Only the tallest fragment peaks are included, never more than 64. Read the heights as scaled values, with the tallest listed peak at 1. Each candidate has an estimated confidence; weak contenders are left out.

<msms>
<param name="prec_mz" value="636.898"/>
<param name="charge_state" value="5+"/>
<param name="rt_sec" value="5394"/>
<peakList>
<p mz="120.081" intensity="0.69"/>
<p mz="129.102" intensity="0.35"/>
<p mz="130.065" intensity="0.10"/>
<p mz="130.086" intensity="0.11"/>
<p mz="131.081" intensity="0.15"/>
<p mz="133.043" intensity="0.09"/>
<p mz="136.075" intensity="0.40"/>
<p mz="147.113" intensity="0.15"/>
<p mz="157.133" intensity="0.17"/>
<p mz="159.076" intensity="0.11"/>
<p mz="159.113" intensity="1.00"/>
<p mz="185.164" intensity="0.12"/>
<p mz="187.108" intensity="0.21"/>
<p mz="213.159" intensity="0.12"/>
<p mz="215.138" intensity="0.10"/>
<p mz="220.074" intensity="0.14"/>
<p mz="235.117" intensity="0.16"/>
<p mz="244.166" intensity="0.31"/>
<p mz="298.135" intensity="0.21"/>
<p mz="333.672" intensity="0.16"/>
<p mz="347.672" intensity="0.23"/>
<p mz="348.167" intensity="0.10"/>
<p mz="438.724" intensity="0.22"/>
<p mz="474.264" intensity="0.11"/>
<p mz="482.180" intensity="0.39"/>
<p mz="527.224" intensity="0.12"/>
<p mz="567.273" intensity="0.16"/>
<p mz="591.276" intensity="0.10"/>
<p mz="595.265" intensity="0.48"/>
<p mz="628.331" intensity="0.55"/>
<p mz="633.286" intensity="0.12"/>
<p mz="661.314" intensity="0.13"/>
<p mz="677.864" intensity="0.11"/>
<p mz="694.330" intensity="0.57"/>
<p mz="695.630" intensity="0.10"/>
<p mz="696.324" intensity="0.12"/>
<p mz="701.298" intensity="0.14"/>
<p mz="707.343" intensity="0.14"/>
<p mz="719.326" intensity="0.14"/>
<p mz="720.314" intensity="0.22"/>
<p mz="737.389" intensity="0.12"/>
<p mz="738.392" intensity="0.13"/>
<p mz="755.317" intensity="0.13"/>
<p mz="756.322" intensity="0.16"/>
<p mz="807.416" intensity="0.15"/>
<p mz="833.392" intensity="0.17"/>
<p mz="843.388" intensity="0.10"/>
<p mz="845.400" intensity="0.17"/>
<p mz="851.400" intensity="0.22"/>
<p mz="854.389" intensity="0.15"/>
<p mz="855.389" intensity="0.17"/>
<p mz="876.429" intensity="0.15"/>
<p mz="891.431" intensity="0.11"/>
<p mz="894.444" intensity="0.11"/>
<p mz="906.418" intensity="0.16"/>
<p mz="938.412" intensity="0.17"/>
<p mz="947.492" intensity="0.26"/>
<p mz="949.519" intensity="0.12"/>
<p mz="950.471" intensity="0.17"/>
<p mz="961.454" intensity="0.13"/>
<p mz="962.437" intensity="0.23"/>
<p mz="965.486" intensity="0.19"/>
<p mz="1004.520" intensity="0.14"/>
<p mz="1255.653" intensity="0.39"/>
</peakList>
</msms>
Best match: none found

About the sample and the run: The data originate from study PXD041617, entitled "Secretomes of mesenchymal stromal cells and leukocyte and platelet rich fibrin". The sample was taken from Homo sapiens. Sample conditions: material: L-PRF conditioned medium; extract: conditioned medium, 3 kDa ultrafiltration. Protease: trypsin. For these measurements the instrument was LTQ Orbitrap Elite and fragmentation was done by HCD.